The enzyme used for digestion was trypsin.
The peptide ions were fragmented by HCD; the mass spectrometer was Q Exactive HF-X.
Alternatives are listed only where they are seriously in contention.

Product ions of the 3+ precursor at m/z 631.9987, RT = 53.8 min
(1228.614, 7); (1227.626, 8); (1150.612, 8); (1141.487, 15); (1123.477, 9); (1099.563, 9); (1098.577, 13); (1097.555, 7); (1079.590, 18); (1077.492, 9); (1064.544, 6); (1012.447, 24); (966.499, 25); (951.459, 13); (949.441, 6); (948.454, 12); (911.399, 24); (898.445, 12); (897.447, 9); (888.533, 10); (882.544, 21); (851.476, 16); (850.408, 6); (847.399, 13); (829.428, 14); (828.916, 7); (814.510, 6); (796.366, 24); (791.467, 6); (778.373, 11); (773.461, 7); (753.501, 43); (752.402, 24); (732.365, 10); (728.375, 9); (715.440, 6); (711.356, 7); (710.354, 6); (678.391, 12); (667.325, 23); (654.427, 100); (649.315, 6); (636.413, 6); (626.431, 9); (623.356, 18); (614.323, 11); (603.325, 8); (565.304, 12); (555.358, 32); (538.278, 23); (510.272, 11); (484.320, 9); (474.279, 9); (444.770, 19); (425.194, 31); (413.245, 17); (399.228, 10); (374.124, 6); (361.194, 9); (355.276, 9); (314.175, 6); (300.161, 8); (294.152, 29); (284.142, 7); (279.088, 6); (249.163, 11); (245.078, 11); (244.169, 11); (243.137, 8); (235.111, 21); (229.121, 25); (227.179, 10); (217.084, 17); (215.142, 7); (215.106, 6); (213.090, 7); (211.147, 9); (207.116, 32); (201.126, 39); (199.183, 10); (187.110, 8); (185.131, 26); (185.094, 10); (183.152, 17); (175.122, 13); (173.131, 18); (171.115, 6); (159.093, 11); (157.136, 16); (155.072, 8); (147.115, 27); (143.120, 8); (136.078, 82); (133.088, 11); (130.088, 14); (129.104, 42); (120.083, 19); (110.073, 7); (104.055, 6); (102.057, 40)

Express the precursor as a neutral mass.
The expression (m/z − 1.00728) × 3 evaluates to 1892.974 Da.

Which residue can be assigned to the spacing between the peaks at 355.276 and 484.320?
The step is 129.044; glutamate (E) has residue mass 129.043 and matches it.

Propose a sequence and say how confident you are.
KLIEAVVETDEELMM(ox)K 0.95

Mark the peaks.
  654.427 b6
  753.501 b7
  129.104 y1-18
  102.057 immonium E
  555.358 b5
  425.194 y3
  294.152 y2
  147.115 y1
  911.399 y7
  1012.447 y8
  796.366 y6
  667.325 y5
  538.278 y4
  882.544 b8
  413.245 internal IEAV
  1141.487 y9
  130.088 y1-17
  847.399 y7-64
  732.365 y6-64
  399.228 internal EAVV
  361.194 y3-64
  626.431 a6
  355.276 b3
  474.279 y4-64
  484.320 b4
  1077.492 y9-64
  1123.477 y9-18
  603.325 y5-64
  300.161 internal EAV
  314.175 internal IEA
  104.055 immonium M
  636.413 b6-18
  374.124 internal DEE
  649.315 y5-18

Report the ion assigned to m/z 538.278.
The identity of the m/z 538.278 peak is y4: the last 4 residues (LMMK), charge 1+.